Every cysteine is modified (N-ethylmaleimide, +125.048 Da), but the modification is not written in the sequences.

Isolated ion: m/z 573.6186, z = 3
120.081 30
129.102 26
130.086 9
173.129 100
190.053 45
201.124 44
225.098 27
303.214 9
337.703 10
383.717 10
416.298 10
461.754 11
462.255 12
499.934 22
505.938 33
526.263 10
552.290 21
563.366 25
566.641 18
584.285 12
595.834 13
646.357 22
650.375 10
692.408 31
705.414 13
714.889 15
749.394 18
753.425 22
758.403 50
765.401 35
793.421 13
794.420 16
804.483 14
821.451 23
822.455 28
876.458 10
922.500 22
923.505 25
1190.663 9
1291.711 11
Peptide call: [Acetyl]-M[Oxidation]DDFASIKPHSSVVK (90%)
Calculated monoisotopic mass: 1717.8345 Da | Mass error: -0.3 ppm | Intensity explained: 34% | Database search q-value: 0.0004 | Observed mass: 1717.834 Da | Order not shown by the fragments: F4-K8, P9-S12, V13-K15
What each peak is: immonium F 120.08, y1-H2O 129.10, y1-NH3 130.09, y3^2 173.13, b1 190.05, p-CH4SO^3 552.29, y12^2 650.38, y7 753.43, y14^2 765.40

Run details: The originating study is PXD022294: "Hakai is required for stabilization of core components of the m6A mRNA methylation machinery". This sample is of Drosophila melanogaster origin. Experimental condition: strain: S2R+; material: cells; genotype: control knockdown (lacZ dsRNA). The protease here was trypsin. Spectra were acquired by HCD fragmentation; the instrument was Q Exactive Plus.